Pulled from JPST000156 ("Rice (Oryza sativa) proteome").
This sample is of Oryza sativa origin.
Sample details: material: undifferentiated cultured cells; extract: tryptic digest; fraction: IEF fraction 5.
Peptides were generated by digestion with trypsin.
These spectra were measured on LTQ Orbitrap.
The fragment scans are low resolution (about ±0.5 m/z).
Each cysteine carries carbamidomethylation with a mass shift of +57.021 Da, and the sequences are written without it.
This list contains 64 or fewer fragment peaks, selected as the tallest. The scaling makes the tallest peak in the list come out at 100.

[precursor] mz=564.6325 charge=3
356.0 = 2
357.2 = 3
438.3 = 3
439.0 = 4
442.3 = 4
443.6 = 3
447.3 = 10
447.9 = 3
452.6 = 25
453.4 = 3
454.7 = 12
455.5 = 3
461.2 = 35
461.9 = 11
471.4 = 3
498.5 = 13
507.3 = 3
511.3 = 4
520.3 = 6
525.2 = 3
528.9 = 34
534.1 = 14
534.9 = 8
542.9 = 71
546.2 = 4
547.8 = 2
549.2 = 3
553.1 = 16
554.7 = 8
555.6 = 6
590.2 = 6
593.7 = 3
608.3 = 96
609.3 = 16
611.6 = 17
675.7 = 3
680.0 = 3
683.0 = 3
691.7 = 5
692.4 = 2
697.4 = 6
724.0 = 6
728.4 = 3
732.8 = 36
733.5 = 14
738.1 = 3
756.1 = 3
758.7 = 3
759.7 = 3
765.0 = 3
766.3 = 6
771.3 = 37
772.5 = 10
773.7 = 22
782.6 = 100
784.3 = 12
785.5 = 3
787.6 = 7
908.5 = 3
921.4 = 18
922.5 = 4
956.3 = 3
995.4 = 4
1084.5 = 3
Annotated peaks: y4 = 511.3, y5 +P = 608.3, y6 +Y = 771.3, y7 +H = 908.5, y7²⁺ = 454.7, y8 +S = 995.4, y8²⁺ = 498.5, y9²⁺ +L = 554.7, y10²⁺ +I = 611.6, y12²⁺ +NE = 732.8, y13²⁺ +V = 782.6, b6 = 697.4, b7 +S = 784.3, b8 +H = 921.4, b8²⁺ = 461.2, b9 +Y = 1084.5, b9²⁺ = 542.9, y5-H2O = 590.2, b8-H2O²⁺ or b8-NH3²⁺ = 452.6, b9-H2O²⁺ or b9-NH3²⁺ = 534.1, b13²⁺ or y13-H2O²⁺ = 773.7, y5 13C = 609.3, y6 13C = 772.5, b7 13C = 785.5, b8 13C = 922.5
Candidate: KVNEILSHYPSNYK
Conf.: 0.99
Alternatives: -
Modifications: none
Elemental formula: C77H118N20O23
Mass error: +4.6 ppm
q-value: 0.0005